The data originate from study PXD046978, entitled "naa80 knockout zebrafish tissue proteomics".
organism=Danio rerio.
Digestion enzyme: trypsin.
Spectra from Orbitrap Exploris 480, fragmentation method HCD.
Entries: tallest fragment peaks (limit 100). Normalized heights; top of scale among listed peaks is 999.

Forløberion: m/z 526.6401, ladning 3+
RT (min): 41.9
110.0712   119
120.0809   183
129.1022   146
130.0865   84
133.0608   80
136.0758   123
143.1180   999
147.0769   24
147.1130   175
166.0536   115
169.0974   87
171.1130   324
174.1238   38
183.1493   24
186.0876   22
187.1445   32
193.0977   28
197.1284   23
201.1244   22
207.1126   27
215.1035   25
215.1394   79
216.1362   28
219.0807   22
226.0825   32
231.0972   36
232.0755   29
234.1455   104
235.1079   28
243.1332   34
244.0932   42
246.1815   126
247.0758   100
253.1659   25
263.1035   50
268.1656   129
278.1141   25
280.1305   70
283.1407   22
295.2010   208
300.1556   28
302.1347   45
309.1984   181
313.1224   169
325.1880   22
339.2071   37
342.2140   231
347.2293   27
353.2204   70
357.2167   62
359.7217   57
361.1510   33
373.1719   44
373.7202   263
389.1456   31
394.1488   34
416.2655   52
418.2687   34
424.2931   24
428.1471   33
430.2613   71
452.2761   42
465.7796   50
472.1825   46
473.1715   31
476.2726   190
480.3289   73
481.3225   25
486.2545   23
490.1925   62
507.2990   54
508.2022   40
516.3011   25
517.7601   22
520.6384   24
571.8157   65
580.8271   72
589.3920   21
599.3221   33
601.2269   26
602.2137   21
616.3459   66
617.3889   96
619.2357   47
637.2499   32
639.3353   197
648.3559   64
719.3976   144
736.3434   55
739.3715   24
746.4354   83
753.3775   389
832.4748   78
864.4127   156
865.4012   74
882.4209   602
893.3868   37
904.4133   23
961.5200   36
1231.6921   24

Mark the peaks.
373.7202 (b6++) | 309.1984 (b5++) | 147.1130 (y1) | 129.1022 (y1-H2O) | 719.3976 (y7) | 110.0712 (imm. H) | 234.1455 (y2) | 617.3889 (b5) | 130.0865 (y1-NH3) | 746.4354 (b6) | 832.4748 (y8) | 480.3289 (b4) | 580.8271 (b10++) | 430.2613 (b7++) | 616.3459 (b11++) | 571.8157 (b10-H2O++) | 648.3559 (y6) | 507.2990 (b9-H2O++) | 465.7796 (b8++) | 302.1347 (internal ATE) | 373.1719 (internal ATEA) | 961.5200 (y9) | 418.2687 (y4) | 216.1362 (y2-H2O) | 347.2293 (y3) | 516.3011 (b9++) | 253.1659 (b2-NH3) | 1231.6921 (b11) | 520.6384 (parent-H2O+++) | 201.1244 (y4-NH3++) | 589.3920 (a5)

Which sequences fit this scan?
1) LRPIHEIATEAISK [0.99]